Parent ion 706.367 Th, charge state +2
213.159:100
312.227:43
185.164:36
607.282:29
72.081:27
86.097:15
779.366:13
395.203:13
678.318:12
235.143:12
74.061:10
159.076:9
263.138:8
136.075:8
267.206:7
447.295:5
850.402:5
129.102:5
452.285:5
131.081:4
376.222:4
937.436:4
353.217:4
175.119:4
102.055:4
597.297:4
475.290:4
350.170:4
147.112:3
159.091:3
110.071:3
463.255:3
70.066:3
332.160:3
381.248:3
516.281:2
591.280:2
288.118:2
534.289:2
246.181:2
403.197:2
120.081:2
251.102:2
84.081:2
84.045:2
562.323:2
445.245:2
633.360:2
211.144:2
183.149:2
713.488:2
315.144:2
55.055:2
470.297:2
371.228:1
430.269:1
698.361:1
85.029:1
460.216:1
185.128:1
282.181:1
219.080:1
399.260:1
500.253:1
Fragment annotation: 175.12 = y1 +R, 395.20 = y3 +GY, 607.28 = y5 +PD, 678.32 = y6 +A, 779.37 = y7 +T, 850.40 = y8 +A, 937.44 = y9 +S, 213.16 = b2 +VL, 312.23 = b3 +V, 475.29 = b4 +Y, 562.32 = b5 +S, 633.36 = b6 +A, 460.22 = y9-H2O++, 591.28 = y11-H2O++, 185.16 = a2, 447.30 = a4, 131.08 = internal SA-CO, 159.08 = internal SA, 235.14 = internal VY-CO, 251.10 = internal YS, 263.14 = internal VY, 332.16 = internal VYS-H2O, 350.17 = internal VYS, 376.22 = internal LVY, 463.26 = internal LVYS, 70.07 = P immonium, 72.08 = V immonium, 74.06 = T immonium, 86.10 = L/I immonium, 136.08 = Y immonium
Call: VLVYSATAPDGYR
Conf.: very strong
Explained intensity: 83%; Protein match: Glycosyl-hydrolase (CNAG_04291, J9VRE4); Residues: 24-36; Taxon: Cryptococcus neoformans; Precursor neutral mass: 1410.719 Da

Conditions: Biological source: Cryptococcus neoformans VNI. Sample conditions: strain: clinical isolate 2807 (VNI); material: cytoplasmic protein extract of yeast cells; medium: minimal medium. The protease here was trypsin. The mass spectrometer used for acquisition was Q Exactive HF.